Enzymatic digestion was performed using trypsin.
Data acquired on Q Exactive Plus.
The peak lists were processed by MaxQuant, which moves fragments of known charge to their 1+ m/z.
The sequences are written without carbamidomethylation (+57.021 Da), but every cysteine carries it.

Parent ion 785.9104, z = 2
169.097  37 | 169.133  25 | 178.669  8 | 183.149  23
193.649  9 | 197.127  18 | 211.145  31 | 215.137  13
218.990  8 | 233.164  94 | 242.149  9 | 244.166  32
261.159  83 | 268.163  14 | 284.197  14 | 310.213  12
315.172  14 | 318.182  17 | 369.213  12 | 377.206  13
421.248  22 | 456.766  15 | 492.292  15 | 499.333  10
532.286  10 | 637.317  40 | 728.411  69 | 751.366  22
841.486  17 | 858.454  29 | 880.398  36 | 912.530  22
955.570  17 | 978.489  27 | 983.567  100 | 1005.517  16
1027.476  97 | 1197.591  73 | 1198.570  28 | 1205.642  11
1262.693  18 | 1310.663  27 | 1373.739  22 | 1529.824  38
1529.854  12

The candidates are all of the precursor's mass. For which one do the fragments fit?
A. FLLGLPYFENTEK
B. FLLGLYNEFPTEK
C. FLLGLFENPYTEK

Answer: C
Matches among the b and y ions: 5 for A, 5 for B and 8 for C.

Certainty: firm, 99%
Fragment ions:
ion	m/z
a2+	233.16
b2+	261.16
int. LLG	284.20
int. GLF	318.18
y3+	377.21
y5+	637.32
y6+	751.37
y7+	880.40
y8+	1027.48
y10+	1197.59
y11+	1310.66